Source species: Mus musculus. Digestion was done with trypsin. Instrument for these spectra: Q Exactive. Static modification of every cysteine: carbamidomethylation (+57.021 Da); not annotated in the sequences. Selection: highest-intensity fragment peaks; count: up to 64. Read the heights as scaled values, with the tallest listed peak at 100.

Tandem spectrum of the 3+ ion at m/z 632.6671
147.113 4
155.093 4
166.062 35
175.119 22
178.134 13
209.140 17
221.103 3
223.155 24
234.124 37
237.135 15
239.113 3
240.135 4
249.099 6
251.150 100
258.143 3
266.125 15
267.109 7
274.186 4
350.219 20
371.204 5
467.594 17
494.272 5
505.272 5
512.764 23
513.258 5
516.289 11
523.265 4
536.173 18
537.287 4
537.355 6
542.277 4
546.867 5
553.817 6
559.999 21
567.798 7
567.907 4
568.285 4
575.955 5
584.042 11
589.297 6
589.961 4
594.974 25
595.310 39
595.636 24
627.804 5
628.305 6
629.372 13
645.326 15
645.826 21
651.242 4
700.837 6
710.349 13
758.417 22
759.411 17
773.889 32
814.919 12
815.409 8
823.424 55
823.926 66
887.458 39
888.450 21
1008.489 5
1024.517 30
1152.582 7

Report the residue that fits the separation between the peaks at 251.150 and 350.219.
Measured gap 99.069 versus residue mass 99.068: a match to valine (V).

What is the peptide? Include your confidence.
1. LHVKEHQHEEIQNVR (prob. 0.99)

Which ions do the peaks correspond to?
y1	175.119
internal HV-CO	209.140
a2	223.155
internal HV	237.135
internal EH-CO	239.113
internal KE-H2O	240.135
internal EH-H2O	249.099
b2	251.150
internal KE	258.143
internal HQ	266.125
internal EH	267.109
y2	274.186
b3	350.219
y3-NH3	371.204
internal HVKE	494.272
b8++	505.272
y8++	512.764
y4	516.289
internal KEHQ	523.265
y9-NH3++	568.285
y14+++	594.974
y14+++ 13C	595.310
y5	629.372
y10++	645.326
y10++ 13C	645.826
y11-H2O++	700.837
y6	758.417
y12++	773.889
y13-NH3++	814.919
y13++	823.424
y13++ 13C	823.926
y7	887.458
y8	1024.517
y9	1152.582